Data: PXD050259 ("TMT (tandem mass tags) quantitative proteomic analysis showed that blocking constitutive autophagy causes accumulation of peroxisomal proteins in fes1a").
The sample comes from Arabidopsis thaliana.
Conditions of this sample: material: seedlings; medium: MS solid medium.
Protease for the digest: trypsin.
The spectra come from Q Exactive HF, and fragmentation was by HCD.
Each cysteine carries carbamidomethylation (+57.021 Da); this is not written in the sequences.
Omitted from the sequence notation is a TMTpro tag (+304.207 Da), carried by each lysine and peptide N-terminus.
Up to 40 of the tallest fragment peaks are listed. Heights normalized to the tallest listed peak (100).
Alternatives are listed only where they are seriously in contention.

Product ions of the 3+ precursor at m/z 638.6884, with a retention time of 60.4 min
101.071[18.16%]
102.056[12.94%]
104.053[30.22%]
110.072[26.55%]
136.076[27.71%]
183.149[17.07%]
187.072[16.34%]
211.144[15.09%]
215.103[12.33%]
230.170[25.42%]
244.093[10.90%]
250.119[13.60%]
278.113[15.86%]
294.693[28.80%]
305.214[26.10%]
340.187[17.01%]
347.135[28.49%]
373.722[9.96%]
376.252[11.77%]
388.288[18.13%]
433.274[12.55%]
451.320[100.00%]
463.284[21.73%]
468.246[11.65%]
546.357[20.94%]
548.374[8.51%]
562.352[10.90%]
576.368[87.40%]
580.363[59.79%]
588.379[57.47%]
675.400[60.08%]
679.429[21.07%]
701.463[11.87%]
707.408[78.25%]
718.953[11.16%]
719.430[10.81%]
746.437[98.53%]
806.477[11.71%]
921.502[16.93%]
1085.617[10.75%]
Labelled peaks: y1 (451.320), b3 (576.368), b4 (707.408), y2 (580.363), Imm-M (104.053), tag ion (305.214), b2 (463.284), y3 (679.429), Imm-Q (101.071), b6 (921.502), internal DA (187.072), Imm-E (102.056), internal VD (215.103), b5 (806.477), y2-H2O (562.352), internal DQ (244.093), a3 (548.374)
Best match: SALMVDADQVEK
Chance of being right: 99%
Modifications: only the fixed ones
Matched intensity: 49%
Cleavages seen: 8 of 11
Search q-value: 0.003
Protein match: Large ribosomal subunit protein bL31c (RPL31, Q9FWS4)
Protein's organism: Arabidopsis thaliana
Likely also present: AGLEAPLEQIHK (3+, m/z 638.72): b2 (433.274), b3 (546.357), y2 (588.379), b4 (675.400), y3 (701.463), b5 (746.437), b8 (1085.617)